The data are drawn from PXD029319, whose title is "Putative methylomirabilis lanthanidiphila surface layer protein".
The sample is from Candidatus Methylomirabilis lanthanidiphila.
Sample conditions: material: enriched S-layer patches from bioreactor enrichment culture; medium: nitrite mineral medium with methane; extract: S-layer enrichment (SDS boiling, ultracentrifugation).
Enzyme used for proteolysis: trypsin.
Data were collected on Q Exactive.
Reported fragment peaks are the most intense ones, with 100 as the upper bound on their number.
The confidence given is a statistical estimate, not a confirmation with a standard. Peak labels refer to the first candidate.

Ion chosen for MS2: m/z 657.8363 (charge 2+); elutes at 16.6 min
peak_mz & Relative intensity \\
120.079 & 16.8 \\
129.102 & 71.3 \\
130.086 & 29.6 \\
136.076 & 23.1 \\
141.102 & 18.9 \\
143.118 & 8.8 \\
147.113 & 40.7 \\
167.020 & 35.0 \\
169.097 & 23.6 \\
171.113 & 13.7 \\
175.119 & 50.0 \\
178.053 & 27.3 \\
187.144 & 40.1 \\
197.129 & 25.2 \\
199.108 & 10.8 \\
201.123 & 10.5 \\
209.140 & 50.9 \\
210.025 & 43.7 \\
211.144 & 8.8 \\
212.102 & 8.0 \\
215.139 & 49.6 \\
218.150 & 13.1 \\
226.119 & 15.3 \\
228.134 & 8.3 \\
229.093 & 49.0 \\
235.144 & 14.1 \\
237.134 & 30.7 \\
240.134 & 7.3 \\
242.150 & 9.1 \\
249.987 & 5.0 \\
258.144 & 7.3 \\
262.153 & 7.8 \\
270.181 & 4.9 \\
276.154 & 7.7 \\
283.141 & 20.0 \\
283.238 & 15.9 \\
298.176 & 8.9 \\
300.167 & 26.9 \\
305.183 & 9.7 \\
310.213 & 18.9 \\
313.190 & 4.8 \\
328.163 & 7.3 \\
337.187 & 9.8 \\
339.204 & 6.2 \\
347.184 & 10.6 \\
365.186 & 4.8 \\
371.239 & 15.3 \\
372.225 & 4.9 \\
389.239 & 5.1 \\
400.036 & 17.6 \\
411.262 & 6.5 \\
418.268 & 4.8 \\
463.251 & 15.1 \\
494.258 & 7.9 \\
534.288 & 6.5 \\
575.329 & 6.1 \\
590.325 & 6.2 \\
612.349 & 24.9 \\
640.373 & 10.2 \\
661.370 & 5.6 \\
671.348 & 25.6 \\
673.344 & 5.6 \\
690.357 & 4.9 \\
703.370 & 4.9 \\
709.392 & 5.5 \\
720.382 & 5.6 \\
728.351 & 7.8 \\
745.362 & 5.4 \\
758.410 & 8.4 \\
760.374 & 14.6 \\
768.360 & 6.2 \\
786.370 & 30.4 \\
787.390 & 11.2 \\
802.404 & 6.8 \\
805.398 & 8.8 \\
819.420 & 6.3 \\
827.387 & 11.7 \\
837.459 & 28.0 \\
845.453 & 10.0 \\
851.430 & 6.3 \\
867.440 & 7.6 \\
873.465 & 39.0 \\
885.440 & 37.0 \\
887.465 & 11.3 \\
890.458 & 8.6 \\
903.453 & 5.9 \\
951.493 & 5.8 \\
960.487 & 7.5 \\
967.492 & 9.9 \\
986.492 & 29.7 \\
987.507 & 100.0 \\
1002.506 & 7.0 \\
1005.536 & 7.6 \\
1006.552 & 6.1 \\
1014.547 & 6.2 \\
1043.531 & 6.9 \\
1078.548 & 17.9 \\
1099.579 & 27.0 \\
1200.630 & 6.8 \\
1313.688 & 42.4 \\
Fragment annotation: y10 (987.507), y1-H2O (129.102), b3 (229.093), y1 (147.113), y1-NH3 (130.086), a4 (300.167), y3 (305.183), y9 (890.458), y10^2 (494.258), b4 (328.163), y8-NH3 (802.404), y12 (1200.630), y8 (819.420), y4 (418.268)
Matches:
1. GGNVPAADNTLGTK - 0.99
Formula: C54H91N17O21
Precursor mass error: +0.4 ppm
Protein match: IPTL-CTERM protein sorting domain-containing protein (MELA_00855, A0A564ZIL9)
Location: 158-171
Measured neutral mass: 1313.658 Da
Specificity: one end was not made by the enzyme